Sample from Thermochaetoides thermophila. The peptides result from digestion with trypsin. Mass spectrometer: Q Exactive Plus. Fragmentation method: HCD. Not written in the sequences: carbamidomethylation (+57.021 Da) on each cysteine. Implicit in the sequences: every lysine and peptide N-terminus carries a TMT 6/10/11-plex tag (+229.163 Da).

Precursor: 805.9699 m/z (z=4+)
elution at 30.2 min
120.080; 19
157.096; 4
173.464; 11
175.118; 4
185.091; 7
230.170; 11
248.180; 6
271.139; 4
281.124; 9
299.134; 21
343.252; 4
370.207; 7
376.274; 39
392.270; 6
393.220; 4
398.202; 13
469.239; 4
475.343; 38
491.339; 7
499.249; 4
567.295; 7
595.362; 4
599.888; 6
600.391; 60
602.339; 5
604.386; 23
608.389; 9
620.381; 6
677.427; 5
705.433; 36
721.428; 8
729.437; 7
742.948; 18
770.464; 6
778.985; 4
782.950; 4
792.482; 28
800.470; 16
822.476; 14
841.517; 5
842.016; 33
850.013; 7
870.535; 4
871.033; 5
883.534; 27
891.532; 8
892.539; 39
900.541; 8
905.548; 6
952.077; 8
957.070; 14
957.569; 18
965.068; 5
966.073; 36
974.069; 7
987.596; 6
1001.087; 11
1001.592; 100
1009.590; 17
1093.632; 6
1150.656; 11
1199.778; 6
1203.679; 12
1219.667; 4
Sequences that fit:
1. IETGVLKPGM[Oxidation]VVTFAPSNVTTEVK - 0.90
PTMs: oxidation on M10; Monoisotopic mass: 3219.8397 Da; Cleavages seen: 13 of 23; Source protein: Elongation factor 1-alpha (CTHT_0012210, G0S136); Location: 266-289; Protein's organism: Chaetomium thermophilum; Precursor neutral mass: 3219.850 Da
Marked peaks:
immonium F: 120.080
internal GV: 157.096
internal PS: 185.091
whole tag: 230.170
internal PSN-H2O: 281.124
internal PSN: 299.134
b1+: 343.252
y1+: 376.274
internal PSNV: 398.202
y2+: 475.343
internal PSNVT: 499.249
b7++: 600.391
y9++: 602.339
y3+: 604.386
b9++: 677.427
y4+: 705.433
b5+: 729.437
b12++: 850.013
b13-H2O++: 891.532
b13++: 900.541
y6+: 905.548
b14-H2O++: 965.068
b14++: 974.069
b15++: 1009.590
b7+: 1199.778
y9+: 1203.679